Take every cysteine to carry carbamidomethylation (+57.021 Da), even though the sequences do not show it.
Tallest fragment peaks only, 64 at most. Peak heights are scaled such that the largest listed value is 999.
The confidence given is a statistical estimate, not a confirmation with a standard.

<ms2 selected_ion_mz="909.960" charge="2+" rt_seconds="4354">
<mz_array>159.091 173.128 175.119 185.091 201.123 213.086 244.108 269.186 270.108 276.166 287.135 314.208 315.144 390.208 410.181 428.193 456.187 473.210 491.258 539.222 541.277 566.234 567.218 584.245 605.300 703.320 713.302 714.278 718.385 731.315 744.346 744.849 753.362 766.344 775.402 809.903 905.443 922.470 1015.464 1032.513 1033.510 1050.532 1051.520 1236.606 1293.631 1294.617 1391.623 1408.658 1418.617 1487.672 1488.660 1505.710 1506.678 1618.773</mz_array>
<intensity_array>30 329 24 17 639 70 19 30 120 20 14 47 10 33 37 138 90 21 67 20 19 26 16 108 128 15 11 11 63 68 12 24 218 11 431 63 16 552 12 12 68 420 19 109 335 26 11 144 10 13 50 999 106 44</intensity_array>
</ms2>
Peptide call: TVIPDGWQFGLNTNTR (very high, 99%)
Theoretical neutral mass: 1817.9060 Da | Cleavages seen: 14 of 15 | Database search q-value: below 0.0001 | From protein: Peptidase A1 domain-containing protein (SMACR_08716, A0A8S8ZJ21) | Protein positions: 447-462 | Taxon: Sordaria macrospora | Measured neutral mass: 1817.905 Da | Specificity: one end was not made by the enzyme | Order taken from the database: T1-V2
Labelled peaks:
Imm-W 159.091
a2 173.128
y1 175.119
internal-PD-CO 185.091
b2 201.123
internal-PD 213.086
internal-GW 244.108
internal-PDG 270.108
y2 276.166
b3 314.208
internal-WQ 315.144
y3 390.208
internal-PDGW 456.187
y4 491.258
internal-PDGWQ 584.245
y5 605.300
y6 718.385
internal-PDGWQF 731.315
y13-H2O 2+ 744.346
y13-NH3 2+ 744.849
y13 2+ 753.362
y7 775.402
y14 2+ 809.903
y8-NH3 905.443
y8 922.470
y9-H2O 1032.513
y9-NH3 1033.510
y9 1050.532
y10 1236.606
y11 1293.631
y12-NH3 1391.623
y12 1408.658
y13 1505.710
y14 1618.773

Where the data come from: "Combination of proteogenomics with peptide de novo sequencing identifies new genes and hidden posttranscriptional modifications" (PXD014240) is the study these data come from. Organism: Sordaria macrospora. Conditions of this sample: strain: R19027 (wild type); genotype: wild type; genome: PRJNA391581; material: mycelium; time: 7 days; medium: BMM liquid medium; method: trypsin digestion, pH 8. Digest: trypsin.